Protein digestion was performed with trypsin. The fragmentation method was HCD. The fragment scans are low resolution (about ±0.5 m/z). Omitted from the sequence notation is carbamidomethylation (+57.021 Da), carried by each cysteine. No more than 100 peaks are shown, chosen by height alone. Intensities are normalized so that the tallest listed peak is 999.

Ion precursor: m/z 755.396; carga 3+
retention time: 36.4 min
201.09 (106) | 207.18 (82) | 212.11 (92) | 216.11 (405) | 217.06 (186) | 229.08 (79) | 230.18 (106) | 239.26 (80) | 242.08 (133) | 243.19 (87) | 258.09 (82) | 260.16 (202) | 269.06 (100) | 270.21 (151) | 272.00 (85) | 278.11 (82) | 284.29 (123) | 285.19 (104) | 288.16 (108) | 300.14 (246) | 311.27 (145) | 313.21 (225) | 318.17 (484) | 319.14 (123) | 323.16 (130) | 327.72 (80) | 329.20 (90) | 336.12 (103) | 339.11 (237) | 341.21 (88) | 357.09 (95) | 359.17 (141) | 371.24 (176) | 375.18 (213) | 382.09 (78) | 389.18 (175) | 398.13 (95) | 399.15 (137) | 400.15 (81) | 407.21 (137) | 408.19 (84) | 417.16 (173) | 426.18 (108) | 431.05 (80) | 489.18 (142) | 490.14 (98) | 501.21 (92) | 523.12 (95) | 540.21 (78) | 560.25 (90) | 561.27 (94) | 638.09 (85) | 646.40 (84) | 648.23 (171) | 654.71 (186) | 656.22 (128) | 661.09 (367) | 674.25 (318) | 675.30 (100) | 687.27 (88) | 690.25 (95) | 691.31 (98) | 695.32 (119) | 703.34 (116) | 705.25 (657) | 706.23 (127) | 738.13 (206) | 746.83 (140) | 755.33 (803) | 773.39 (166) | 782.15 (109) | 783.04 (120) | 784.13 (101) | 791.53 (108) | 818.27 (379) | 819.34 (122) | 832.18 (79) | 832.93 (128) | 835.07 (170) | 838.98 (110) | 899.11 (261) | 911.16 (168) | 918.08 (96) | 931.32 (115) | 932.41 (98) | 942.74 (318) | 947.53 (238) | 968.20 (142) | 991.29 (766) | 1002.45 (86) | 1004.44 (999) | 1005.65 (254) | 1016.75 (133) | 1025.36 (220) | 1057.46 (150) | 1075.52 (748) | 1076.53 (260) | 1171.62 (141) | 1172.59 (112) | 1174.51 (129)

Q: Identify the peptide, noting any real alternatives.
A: SQNNGSLALAHNGNLVNATQLK (0.99)

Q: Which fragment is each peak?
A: 216.11 b2; 260.16 y2; 426.18 b4-H2O; 431.05 y12-H2O^3+; 489.18 y4; 501.21 b5; 560.25 y5; 674.25 y6; 675.30 y6 13C; 690.25 y13^2+ or b14^2+; 746.83 y14^2+ or b15^2+; 773.39 y7; 838.98 y16^2+; 911.16 y18^2+; 968.20 y19^2+; 1025.36 y20^2+; 1057.46 y10; 1075.52 b11-H2O; 1076.53 b11-H2O 13C; 1171.62 y11; 1172.59 y11 13C

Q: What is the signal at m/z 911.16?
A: Assignment for m/z 911.16: y18^2+, i.e. the last 18 residues (GSLALAHNGNLVNATQLK), charge 2+.

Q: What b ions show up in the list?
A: b2 and b5.